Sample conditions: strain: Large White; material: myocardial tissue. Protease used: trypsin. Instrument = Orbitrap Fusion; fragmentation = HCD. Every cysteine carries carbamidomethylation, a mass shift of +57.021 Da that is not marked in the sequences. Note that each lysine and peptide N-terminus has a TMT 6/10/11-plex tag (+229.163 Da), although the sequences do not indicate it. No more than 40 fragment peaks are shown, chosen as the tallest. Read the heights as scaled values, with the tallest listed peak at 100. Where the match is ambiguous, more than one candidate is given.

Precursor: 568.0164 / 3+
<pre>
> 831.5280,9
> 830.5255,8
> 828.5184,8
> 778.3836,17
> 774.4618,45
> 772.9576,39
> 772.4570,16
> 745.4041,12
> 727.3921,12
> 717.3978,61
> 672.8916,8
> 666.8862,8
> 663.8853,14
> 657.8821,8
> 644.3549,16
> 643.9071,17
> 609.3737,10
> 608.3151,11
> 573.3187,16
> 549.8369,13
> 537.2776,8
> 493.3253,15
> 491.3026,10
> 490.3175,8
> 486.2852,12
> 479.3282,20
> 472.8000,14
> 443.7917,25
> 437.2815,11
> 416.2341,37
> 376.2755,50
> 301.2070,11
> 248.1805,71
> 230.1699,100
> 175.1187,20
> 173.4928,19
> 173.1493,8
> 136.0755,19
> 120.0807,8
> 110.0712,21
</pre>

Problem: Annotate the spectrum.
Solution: [(230.1699, "cleaved tag"), (717.3978, "y4"), (376.2755, "y1"), (416.2341, "b2"), (443.7917, "b4(2+)"), (643.9071, "y7(2+)"), (493.3253, "b5(2+)"), (663.8853, "b8(2+)"), (301.2070, "b1"), (491.3026, "y2")]

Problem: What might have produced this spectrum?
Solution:
#1 ADIKVPEDK, almost certain, 99%

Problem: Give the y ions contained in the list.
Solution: y1, y2, y4 and y7.

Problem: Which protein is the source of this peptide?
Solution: ATP synthase subunit gamma (ATP5C1, A0A0B8RW24), residues 80 to 88.

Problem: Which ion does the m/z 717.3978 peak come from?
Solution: m/z 717.3978 represents y4, namely the last 4 residues (PEDK), charge 1+.